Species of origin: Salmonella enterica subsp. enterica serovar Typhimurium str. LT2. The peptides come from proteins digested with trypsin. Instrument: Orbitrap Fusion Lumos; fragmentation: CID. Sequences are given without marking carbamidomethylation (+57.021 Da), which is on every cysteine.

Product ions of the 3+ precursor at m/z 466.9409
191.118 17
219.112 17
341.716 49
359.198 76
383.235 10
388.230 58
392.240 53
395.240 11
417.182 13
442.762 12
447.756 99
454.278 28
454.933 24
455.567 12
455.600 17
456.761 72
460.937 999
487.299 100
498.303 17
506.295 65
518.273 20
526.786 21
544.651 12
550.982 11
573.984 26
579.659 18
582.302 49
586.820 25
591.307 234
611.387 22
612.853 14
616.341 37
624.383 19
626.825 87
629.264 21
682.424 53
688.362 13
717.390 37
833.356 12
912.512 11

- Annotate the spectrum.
  y3 = 388.230; y4 = 487.299; y5 = 616.341; y6 = 717.390; y6²⁺ = 359.198; b4 = 498.303; b5 = 611.387; b6 = 682.424; b6²⁺ = 341.716; b7²⁺ = 392.240; b8 = 912.512; b8²⁺ = 456.761; b9²⁺ = 506.295; b11²⁺ = 612.853; b7-H2O²⁺ = 383.235; b8-H2O²⁺ = 447.756; parent-H2O³⁺ = 460.937

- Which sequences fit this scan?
  RLVELATEVNVR - very high, 99%

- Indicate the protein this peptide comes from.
  Corrinoid adenosyltransferase PduO (pduO, Q8ZNR5, Salmonella typhimurium), residues 135 to 146 (not unique: other genes encoding it, 11).